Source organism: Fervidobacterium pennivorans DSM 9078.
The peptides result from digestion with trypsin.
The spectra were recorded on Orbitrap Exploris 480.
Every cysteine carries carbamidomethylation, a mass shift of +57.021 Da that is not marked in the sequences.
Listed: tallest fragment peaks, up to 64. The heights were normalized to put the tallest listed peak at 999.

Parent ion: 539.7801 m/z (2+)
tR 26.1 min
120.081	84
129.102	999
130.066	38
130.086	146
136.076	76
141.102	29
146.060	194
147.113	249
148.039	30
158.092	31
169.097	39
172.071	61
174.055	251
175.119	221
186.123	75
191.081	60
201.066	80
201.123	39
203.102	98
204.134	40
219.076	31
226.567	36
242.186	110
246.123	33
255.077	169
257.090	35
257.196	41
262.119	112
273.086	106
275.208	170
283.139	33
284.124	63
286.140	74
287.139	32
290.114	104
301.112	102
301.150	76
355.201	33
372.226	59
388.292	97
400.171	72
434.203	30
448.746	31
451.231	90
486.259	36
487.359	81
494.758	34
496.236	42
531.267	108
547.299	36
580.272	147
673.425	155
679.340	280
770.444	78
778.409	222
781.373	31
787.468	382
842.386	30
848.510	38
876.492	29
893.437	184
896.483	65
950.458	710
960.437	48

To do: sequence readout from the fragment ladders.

The neutral mass calculated from the precursor m/z 539.7801 and charge 2+ is 1077.546 Da.

Stepping through the y ions from the C-terminus, beginning from water plus a proton (19.018):
y1 175.119: +156.101 = R
y3 451.231: +276.112 = tentatively E + F, order unknown
y4 580.272: +129.041 = E
y5 679.340: +99.068 = V
y6 778.409: +99.069 = V
y7 893.437: +115.028 = D
y8 950.458: +57.021 = G
MH+ - last y ion: 128.09 = K

b series (read from the N-terminus; start 1.007, a proton):
b2 186.123: +185.116 = tentatively G + K, order unknown
b3 301.150: +115.027 = D

So far the sequence reads KGDVVE<276.112>R, with masses in place of the unread parts.

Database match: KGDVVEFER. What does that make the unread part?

276.112 Da is FE, whose residues add up to 276.111.
The whole peptide comes to 1077.545 Da, against 1077.546 measured.

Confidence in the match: 99%
Fragment annotation:
m/z 120.081: immonium F
m/z 158.092: y1-NH3
m/z 169.097: b2-NH3
m/z 175.119: y1
m/z 186.123: b2
m/z 283.139: b3-H2O
m/z 284.124: b3-NH3
m/z 301.150: b3
m/z 434.203: y3-NH3
m/z 451.231: y3
m/z 531.267: precursor-NH3++
m/z 580.272: y4
m/z 679.340: y5
m/z 778.409: y6
m/z 893.437: y7
m/z 950.458: y8